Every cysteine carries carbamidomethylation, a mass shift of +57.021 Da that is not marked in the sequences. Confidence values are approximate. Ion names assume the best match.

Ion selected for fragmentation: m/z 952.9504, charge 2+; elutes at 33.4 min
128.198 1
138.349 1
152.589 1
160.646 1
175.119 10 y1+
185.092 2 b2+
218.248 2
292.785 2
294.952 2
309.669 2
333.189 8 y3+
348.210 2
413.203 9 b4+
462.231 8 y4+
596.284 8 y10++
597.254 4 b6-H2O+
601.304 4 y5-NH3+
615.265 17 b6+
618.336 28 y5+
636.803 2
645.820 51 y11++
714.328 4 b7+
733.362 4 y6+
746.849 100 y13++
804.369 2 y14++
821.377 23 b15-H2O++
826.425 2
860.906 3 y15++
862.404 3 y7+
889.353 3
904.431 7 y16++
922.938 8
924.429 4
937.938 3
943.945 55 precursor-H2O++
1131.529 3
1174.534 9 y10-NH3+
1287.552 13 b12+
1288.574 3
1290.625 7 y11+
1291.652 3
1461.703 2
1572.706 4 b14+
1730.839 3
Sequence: PSLDSDVSLEEDRESAR, firm
Precursor mass error: +5.4 ppm; From protein: Voltage-dependent L-type calcium channel subunit beta-3 (CACNB3, P54284); Position in protein: 25-41; Organism: Homo sapiens; Observed mass: 1903.886 Da; Order taken from the database: S5-D6, S8-E10, S15-A16

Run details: Sampled organism(s): Homo sapiens. Digestion: trypsin. Fragment ions were generated by HCD.